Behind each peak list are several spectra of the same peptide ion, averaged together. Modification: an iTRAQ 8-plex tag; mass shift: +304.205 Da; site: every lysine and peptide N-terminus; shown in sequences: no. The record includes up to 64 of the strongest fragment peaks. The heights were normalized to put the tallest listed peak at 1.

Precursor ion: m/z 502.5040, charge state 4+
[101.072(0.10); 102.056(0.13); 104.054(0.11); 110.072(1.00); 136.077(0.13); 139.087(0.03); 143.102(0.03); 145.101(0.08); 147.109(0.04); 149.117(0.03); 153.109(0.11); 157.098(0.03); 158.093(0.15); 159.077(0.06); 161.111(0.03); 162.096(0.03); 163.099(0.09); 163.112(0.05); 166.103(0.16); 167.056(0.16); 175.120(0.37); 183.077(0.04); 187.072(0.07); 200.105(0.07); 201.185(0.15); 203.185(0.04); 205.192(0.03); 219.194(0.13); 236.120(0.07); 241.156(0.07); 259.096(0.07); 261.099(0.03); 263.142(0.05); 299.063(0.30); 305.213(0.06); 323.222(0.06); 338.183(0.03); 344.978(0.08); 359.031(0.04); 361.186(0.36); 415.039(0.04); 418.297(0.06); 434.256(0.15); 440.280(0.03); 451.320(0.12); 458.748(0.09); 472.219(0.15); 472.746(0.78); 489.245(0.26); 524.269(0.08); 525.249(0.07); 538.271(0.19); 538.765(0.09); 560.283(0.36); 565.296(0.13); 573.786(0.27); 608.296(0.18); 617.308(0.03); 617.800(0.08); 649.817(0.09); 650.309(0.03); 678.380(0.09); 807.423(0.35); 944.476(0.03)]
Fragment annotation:
- y1, 175.120
- y3, 361.186
- y4, 489.245
- y5, 560.283
- y14+++, 525.249
- b1, 434.256
- b2, 565.296
- b3, 678.380
- b4, 807.423
- b5, 944.476
- b5++, 472.746
- b6++, 538.271
- b7++, 573.786
- b8++, 617.308
- y1-NH3, 158.093
- y4-NH3, 472.219
- y4-H2O++, 236.120
- b8-H2O++, 608.296
- AS internal, 159.077
- GE internal, 187.072
- AQ internal, 200.105
- imm(Q), 101.072
- imm(E), 102.056
- imm(M), 104.054
- imm(H), 110.072
- cleaved tag, 305.213
- b6++ isotope, 538.765
Sequence: EMLEHMASTLAQGER
Confidence: 99%
Matched intensity: 67%; Protein: Integration host factor subunit beta (ihfB, P0A6Y1); Stretches of unproven order: T9-L10, G13-E14

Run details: Taxon: Escherichia coli. Fragmentation was done with HCD.